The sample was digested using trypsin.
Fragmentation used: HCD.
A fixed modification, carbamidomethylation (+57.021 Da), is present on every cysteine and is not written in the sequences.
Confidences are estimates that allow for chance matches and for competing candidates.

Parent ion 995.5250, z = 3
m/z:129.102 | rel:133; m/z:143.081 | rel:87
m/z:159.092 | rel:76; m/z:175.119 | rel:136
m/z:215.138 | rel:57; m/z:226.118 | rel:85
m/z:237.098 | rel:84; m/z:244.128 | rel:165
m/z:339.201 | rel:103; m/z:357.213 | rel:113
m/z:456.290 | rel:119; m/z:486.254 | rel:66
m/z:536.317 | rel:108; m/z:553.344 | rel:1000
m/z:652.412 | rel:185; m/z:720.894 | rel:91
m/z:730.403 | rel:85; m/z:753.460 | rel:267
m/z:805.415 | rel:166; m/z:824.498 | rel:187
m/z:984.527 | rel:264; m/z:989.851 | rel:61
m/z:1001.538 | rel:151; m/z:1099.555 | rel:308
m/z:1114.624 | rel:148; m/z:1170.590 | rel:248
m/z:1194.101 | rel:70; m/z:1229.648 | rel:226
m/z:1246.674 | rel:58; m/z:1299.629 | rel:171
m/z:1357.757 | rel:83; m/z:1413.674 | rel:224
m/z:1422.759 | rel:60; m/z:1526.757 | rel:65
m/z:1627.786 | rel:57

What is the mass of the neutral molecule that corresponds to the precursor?
The value is 2983.553 Da, the product of (m/z − 1.00728) and 3.

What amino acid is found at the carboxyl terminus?
Arginine [R].

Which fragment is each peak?
143.081: b1
175.119: y1
215.138: int(TL)
226.118: b2-H2O
244.128: b2
339.201: b3-H2O
357.213: b3
456.290: y4
486.254: b4
536.317: y5-NH3
553.344: y5
652.412: y6
720.894: b12-H2O(2+)
753.460: y7
805.415: b6
824.498: y8
984.527: y9
989.851: precursor-NH3(3+)
1001.538: b8
1099.555: y10
1114.624: b9
1170.590: y11
1229.648: b10
1299.629: y12
1413.674: y13
1526.757: y14

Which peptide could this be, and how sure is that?
[Carbamyl]-VTLEYRPVIDKTLNEADCATVPPAIR
Reliability: secure

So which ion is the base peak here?
m/z 553.344 is assigned as y5, that is, the last 5 residues (PPAIR), charge 1+.

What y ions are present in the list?
y1, y4, y5, y6, y7, y8, y9, y10, y11, y12, y13 and y14.